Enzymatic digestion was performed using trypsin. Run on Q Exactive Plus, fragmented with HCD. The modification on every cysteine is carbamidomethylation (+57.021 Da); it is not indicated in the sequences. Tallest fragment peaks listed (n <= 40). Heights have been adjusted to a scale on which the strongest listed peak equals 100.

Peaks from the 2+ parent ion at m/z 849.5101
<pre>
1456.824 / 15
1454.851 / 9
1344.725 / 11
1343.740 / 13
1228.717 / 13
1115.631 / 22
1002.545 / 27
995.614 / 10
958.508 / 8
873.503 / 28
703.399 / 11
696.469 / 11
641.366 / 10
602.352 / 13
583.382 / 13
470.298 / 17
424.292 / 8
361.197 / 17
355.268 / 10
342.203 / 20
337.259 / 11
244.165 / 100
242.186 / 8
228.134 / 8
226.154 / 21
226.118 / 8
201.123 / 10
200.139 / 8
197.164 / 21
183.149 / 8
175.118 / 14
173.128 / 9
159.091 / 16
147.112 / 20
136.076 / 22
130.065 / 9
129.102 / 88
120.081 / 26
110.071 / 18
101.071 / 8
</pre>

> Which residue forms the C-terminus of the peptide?
The residue is lysine (K).

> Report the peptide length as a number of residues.
16 residues long.

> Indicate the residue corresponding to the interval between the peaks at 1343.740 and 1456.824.
Peak-to-peak difference 113.084; matches leucine or isoleucine (L/I), residue mass 113.084.

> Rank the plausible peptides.
KLLDLLEGLTGTSLPK [0.99]

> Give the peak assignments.
129.102	y1-H2O
147.112	y1
173.128	internal SL-CO
201.123	internal SL
226.154	y2-H2O
242.186	b2
244.165	y2
337.259	b3-H2O
342.203	internal LLD
355.268	b3
470.298	b4
583.382	b5
602.352	y6
696.469	b6
703.399	y7
873.503	y9
995.614	b9
1002.545	y10
1115.631	y11
1228.717	y12
1343.740	y13
1454.851	b14
1456.824	y14

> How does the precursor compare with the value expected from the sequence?
Against the calculated m/z of 849.5060, the error is +4.8 ppm.

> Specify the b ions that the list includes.
b2, b3, b4, b5, b6, b9 and b14.

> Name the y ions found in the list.
y1, y2, y6, y7, y9, y10, y11, y12, y13 and y14.

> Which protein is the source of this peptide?
Utrophin (UTRN, P46939), residues 65 to 80.